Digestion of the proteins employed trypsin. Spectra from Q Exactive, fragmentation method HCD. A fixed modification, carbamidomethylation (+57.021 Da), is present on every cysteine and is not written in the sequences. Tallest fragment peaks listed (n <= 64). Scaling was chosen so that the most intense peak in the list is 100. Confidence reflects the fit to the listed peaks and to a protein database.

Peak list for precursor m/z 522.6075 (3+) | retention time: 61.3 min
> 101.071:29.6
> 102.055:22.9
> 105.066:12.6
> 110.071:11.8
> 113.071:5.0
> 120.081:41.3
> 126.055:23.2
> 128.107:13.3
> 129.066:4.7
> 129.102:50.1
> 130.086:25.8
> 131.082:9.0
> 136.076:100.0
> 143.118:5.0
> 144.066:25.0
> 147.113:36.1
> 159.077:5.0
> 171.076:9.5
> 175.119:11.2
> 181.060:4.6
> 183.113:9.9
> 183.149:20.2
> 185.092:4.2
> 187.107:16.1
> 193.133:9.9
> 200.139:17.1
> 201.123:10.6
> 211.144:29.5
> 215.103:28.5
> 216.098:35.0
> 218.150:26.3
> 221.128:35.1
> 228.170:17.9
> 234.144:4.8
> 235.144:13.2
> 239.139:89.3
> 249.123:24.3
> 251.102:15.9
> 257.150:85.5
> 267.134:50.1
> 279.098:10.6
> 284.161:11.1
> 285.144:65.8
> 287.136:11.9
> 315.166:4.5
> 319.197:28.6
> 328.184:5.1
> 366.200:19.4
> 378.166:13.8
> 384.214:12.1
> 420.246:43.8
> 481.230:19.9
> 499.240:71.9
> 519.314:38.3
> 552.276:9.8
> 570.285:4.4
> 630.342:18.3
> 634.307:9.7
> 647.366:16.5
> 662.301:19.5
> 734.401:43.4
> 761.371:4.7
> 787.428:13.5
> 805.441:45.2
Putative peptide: [Acetyl]-EIVDYVASQVTTAK, favoured
Fragment assignments:
101.071 → Q immonium
102.055 → E immonium
129.102 → y1-H2O
130.086 → y1-NH3
131.082 → int. AS-CO
136.076 → Y immonium
144.066 → a1
147.113 → y1
159.077 → int. AS
187.107 → int. VD-CO
200.139 → y2-H2O
201.123 → y2-NH3
215.103 → int. VD
216.098 → int. SQ
218.150 → y2
251.102 → int. DY-CO
257.150 → a2
267.134 → b2-H2O
279.098 → int. DY
285.144 → b2
287.136 → int. ASQ
315.166 → int. SQV
319.197 → y3
328.184 → int. IVD
366.200 → b3-H2O
378.166 → int. VDY
384.214 → b3
420.246 → y4
481.230 → b4-H2O
499.240 → b4
519.314 → y5
630.342 → y6-NH3
634.307 → a5
647.366 → y6
662.301 → b5
734.401 → y7
761.371 → b6
787.428 → y8-H2O
805.441 → y8